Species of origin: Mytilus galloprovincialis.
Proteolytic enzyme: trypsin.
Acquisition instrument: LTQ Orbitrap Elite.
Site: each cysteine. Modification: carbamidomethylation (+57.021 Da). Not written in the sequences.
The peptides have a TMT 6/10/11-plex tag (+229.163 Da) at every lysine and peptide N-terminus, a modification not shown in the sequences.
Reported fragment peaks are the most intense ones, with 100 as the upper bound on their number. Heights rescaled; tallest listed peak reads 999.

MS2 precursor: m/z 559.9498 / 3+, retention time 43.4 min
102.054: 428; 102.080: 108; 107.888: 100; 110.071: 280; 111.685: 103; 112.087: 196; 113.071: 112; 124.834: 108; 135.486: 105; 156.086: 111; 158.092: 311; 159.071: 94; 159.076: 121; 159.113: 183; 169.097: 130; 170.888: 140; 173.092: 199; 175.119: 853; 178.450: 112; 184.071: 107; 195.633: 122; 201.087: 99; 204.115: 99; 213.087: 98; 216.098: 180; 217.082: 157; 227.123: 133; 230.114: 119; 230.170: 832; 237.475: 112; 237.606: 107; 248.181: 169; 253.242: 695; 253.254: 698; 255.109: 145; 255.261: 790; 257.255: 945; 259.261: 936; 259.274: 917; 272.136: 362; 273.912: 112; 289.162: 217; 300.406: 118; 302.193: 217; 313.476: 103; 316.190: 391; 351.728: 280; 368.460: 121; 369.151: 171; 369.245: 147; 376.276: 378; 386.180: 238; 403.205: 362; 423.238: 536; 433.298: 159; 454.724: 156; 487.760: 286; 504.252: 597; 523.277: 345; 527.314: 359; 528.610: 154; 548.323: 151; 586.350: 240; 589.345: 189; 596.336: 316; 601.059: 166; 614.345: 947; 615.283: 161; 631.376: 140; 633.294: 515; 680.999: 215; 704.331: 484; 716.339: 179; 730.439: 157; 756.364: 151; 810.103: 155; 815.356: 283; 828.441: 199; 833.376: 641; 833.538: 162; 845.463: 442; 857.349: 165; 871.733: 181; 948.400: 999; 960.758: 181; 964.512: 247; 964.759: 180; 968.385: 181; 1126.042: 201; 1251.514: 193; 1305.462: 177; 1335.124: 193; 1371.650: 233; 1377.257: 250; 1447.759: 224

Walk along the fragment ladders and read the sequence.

Given a precursor m/z of 559.9498 and a charge of 3+, the neutral mass equals 1676.828 Da.

Reading the y ions from the C-terminus, with water plus a proton (19.018) as the start:
y1 175.119: +156.101 = R
y2 289.162: +114.043 = N
y3 403.205: +114.043 = N
y4 504.252: +101.047 = T
y5 633.294: +129.042 = E
y6 704.331: +71.037 = A
y7 833.376: +129.045 = E
y8 948.400: +115.024 = D
From the final y ion to the whole peptide (MH+): 729.43 = unidentified residues

From the N-terminus, the b series, with one proton (1.007) as its origin:
b(n) 631.376: +630.369 = unidentified residues
b(n) 730.439: +99.063 = V
b(n) 845.463: +115.024 = D

These steps get as far as {630.369}VDEAETNNR, leaving the gaps open.

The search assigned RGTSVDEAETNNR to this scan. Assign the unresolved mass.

The gap of 630.369 is (+229.16)-RGTS, calculated 630.365.
Whole peptide: calculated 1676.828 Da, measured 1676.828.

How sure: 99%
Peak identities: 102.054 -> immonium E, 112.087 -> immonium R-NH3, 158.092 -> y1-NH3, 175.119 -> y1, 230.170 -> tag ion, 272.136 -> y2-NH3, 289.162 -> y2, 316.190 -> b4++, 386.180 -> y3-NH3, 403.205 -> y3, 423.238 -> b6++, 487.760 -> b7++, 504.252 -> y4, 523.277 -> b8++, 527.314 -> b3-NH3, 614.345 -> b4-NH3, 615.283 -> y5-H2O, 631.376 -> b4, 633.294 -> y5, 704.331 -> y6, 730.439 -> b5, 815.356 -> y7-H2O, 828.441 -> b6-NH3, 833.376 -> y7, 845.463 -> b6, 948.400 -> y8